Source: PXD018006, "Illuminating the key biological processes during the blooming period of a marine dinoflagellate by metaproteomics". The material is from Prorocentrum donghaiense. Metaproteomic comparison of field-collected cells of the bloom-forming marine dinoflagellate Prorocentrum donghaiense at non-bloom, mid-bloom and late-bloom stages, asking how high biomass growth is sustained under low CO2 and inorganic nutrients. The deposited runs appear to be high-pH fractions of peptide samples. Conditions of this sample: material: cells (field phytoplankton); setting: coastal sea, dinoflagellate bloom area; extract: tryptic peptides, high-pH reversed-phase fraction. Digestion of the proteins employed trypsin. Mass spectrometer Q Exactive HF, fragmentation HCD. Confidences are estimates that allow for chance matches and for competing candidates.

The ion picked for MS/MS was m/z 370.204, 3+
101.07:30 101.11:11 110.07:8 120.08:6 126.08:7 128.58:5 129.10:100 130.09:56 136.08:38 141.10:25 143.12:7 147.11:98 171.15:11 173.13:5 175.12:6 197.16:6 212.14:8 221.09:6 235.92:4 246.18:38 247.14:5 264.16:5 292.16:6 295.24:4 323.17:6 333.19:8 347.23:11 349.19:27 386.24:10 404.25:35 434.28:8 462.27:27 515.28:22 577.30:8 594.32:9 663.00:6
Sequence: KYGIDQGTVK
Certainty: 0.99
Mods: none | Formula: C49H81N13O16 | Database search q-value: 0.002 | Protein: Cytochrome b5 heme-binding domain-containing protein (PCOR1329_LOCUS24644, A0ABN9S3P8) | Measured neutral mass: 1107.590 Da
Marked peaks: y1-18 at 129.10, y1 at 147.11, y1-17 at 130.09, imm Y at 136.08, y2 at 246.18, y4 at 404.25, imm Q at 101.07, b3 at 349.19, b4 at 462.27, y5-17 at 515.28, y3 at 347.23, a1 at 101.11, y4-18 at 386.24, a4 at 434.28, b5 at 577.30, b2 at 292.16, internal YG at 221.09